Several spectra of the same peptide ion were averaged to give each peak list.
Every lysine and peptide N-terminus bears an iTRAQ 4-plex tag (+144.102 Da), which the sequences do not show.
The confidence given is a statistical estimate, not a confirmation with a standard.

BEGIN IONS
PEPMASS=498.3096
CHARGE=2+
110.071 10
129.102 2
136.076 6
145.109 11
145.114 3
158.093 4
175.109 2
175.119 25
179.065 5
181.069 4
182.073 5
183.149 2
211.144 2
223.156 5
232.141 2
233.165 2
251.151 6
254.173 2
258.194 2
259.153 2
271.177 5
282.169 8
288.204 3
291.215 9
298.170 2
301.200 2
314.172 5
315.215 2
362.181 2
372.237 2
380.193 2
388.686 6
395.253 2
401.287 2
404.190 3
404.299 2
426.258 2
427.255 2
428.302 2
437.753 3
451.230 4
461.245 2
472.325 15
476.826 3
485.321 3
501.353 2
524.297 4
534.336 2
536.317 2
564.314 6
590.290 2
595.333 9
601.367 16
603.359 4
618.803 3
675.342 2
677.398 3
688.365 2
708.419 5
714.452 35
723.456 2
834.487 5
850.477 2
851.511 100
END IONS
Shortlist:
* HIEALIR - very strong, 99%
Elemental formula: C42[13C]3H78N13[15N]O11
Calculated mass: 994.6045 Da
Residues the ladder does not order: none
Matched peaks:
y6	714.452
y1	175.119
y5	601.367
y4	472.325
tag ion	145.109
imm. H	110.071
b4	595.333
b1	282.169
b5	708.419
internal-IEA	314.172
y2-NH3	271.177
b3	524.297
y1-NH3	158.093
y2	288.204
a1	254.173
internal-IEAL	427.255
b2	395.253
y3	401.287
b4(2+)	298.170

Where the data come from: The origin of the sample is Plasmodium falciparum. Fragmentation used: HCD.